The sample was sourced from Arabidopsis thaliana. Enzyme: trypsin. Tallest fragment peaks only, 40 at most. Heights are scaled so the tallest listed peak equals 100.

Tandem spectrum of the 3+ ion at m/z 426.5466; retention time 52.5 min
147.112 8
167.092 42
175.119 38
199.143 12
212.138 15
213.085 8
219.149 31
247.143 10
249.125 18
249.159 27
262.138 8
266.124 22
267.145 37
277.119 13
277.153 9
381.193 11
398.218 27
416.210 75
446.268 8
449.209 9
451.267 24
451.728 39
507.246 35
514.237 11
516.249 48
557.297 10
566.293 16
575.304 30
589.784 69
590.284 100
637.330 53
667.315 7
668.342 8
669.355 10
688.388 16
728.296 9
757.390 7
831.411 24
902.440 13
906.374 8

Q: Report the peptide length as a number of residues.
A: It contains 10 residues.

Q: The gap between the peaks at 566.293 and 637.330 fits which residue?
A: The two peaks differ by 71.037; this matches alanine (A), residue mass 71.037.

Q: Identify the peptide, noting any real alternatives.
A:
  VFEAH[Carbamidomethyl]ADYIR, 0.90

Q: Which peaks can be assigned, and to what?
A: 175.119 is y1, 451.267 is y3, 566.293 is y4, 637.330 is y5, 831.411 is y6, 416.210 is y6²⁺, 902.440 is y7, 451.728 is y7²⁺, 516.249 is y8²⁺, 589.784 is y9²⁺, 247.143 is b2, 507.246 is y8-H2O²⁺, 219.149 is a2, 249.125 is internal FE-CO, 249.159 is internal YI-CO, 266.124 is internal AH[Carbamidomethyl], 277.119 is internal FE, 277.153 is internal YI, 590.284 is y9²⁺ M+1